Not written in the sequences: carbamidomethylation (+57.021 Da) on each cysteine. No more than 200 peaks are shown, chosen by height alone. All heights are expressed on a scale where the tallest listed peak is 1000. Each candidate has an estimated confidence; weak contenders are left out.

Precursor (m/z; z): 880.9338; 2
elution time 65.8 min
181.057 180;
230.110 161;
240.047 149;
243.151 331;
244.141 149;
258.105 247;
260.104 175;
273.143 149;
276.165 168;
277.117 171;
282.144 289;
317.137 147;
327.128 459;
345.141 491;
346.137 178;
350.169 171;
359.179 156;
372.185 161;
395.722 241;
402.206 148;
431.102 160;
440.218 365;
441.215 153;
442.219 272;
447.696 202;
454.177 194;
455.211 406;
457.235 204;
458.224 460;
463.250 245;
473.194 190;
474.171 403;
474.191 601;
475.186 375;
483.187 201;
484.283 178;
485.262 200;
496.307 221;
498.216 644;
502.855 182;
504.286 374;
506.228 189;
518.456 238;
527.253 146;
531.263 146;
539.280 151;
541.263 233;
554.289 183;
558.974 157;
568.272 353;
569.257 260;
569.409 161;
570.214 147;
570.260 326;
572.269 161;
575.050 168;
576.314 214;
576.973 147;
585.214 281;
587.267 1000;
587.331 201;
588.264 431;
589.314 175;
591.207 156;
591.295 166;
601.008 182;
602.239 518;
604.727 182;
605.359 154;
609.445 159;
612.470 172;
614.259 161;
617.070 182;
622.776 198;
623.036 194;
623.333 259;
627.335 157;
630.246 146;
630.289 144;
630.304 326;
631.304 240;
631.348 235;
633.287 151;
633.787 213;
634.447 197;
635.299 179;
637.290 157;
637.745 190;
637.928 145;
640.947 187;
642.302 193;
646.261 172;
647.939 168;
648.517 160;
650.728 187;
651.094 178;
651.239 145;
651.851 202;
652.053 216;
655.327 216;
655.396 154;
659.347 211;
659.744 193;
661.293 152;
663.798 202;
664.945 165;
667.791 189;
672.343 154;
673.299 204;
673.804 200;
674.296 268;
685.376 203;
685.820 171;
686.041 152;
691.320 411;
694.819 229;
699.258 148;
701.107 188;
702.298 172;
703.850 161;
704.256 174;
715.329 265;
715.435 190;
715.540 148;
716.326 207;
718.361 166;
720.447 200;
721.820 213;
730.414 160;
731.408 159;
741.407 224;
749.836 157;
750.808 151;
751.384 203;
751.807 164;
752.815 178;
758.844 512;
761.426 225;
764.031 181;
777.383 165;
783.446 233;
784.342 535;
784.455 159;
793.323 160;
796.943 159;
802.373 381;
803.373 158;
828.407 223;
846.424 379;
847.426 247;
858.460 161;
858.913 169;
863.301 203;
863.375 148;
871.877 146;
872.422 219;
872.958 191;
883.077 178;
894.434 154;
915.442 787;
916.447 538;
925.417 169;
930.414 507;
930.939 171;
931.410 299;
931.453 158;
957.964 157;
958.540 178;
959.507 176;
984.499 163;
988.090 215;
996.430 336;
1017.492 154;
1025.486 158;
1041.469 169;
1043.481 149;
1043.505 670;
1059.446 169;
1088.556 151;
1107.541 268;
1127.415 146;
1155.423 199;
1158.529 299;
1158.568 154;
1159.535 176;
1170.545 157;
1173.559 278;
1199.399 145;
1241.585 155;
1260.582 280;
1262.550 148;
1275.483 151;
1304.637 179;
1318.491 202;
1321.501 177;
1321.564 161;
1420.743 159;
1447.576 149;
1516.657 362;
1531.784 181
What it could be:
#1 DAASLESQLQDTQELL, probability 99%
Modified residues: none | Calculated monoisotopic mass: 1759.8476 Da | Intensity explained: 22% | Backbone bonds with an ion: 10 of 15 | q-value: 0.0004 | Protein: Myosin-10 (MYH10, P35580) | Position in protein: 1309-1324
Annotated peaks: 718.36 y6, 846.42 y7 +Q, 959.51 y8 +L, 258.11 b3 +DAA, 345.14 b4 +S, 458.22 b5 +L, 587.27 b6 +E, 674.30 b7 +S, 802.37 b8 +Q, 915.44 b9 +L, 1043.51 b10 +Q, 1158.53 b11 +D, 1516.66 b14 +TQE, 484.28 y4-H2O, 485.26 y4-NH3, 828.41 y7-H2O, 327.13 b4-H2O, 440.22 b5-H2O, 569.26 b6-H2O, 784.34 b8-H2O, 1025.49 b10-H2O, 1241.59 b12-H2O, 230.11 a3, 872.42 precursor-NH3 2+, 803.37 b8 iso1, 847.43 y7 iso1, 916.45 b9 iso1, 1159.54 b11 iso1

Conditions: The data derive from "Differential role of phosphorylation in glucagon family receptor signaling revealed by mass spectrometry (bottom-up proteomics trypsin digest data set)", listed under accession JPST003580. Taxon: Homo sapiens. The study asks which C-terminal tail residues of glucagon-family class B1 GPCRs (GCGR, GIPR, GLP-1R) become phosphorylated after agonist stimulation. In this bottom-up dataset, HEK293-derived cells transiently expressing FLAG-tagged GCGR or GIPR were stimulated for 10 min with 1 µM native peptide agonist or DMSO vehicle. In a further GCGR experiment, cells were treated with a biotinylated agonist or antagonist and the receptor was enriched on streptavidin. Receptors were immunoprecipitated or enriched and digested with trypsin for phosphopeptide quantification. Conditions of this sample: strain: FreeStyle 293-F; material: cells; treatment: glucagon (1-29); dose: 1 µM; time: 10 min. The enzyme used for digestion was trypsin.